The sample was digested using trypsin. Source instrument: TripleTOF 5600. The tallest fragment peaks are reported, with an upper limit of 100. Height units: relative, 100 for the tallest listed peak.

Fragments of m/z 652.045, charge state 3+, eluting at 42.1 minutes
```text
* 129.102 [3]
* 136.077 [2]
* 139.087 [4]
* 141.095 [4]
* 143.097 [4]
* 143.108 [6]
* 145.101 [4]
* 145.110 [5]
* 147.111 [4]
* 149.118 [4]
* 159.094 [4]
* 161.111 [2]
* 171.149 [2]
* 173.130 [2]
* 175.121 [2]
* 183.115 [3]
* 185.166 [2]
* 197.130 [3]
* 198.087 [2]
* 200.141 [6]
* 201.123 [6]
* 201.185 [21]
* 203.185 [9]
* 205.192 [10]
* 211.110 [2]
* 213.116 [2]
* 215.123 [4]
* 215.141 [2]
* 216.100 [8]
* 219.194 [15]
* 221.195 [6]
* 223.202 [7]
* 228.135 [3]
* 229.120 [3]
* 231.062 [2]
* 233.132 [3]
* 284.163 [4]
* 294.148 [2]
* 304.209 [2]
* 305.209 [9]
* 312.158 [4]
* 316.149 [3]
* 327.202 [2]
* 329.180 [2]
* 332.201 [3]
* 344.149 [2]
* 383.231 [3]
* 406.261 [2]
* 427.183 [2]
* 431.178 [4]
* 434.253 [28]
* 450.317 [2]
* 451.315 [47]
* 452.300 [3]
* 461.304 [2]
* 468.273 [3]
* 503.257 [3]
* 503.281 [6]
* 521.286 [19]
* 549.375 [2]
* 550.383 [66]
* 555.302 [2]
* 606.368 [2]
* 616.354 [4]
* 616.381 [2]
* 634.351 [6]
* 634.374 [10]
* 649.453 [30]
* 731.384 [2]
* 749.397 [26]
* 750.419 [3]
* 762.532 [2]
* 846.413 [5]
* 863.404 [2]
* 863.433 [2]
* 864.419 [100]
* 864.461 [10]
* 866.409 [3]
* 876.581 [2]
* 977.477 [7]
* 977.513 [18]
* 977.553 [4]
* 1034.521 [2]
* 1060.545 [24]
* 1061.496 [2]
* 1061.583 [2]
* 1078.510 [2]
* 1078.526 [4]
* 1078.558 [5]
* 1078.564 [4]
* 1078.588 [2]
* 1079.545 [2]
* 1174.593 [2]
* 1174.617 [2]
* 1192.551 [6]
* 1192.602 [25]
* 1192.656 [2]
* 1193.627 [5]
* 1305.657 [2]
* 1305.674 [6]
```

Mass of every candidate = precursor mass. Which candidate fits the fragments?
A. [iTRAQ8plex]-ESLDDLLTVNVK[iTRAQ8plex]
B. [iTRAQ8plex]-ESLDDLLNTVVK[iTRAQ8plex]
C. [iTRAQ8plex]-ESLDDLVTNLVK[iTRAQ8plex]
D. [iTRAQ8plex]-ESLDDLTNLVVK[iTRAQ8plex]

D; [iTRAQ8plex]-ESLDDLTNLVVK[iTRAQ8plex]. For the b and y ions, the match counts are 8 for A, 10 for B, 8 for C and 14 for D.

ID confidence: very strong
Interpreted peaks:
m/z 173.130: internal SL-CO
m/z 201.123: internal SL
m/z 228.135: internal NL
m/z 229.120: internal LD
m/z 231.062: internal DD
m/z 316.149: internal SLD
m/z 327.202: internal NLV
m/z 329.180: internal LTN
m/z 406.261: a1
m/z 431.178: internal SLDD
m/z 434.253: b1
m/z 451.315: y1
m/z 503.281: b2-H2O
m/z 521.286: b2
m/z 550.383: y2
m/z 606.368: a3
m/z 616.354: b3-H2O
m/z 634.374: b3
m/z 649.453: y3
m/z 731.384: b4-H2O
m/z 749.397: b4
m/z 762.532: y4
m/z 846.413: b5-H2O
m/z 864.419: b5
m/z 876.581: y5
m/z 977.513: b6
m/z 1060.545: b7-H2O
m/z 1078.558: b7
m/z 1174.593: b8-H2O
m/z 1192.602: b8
m/z 1305.674: b9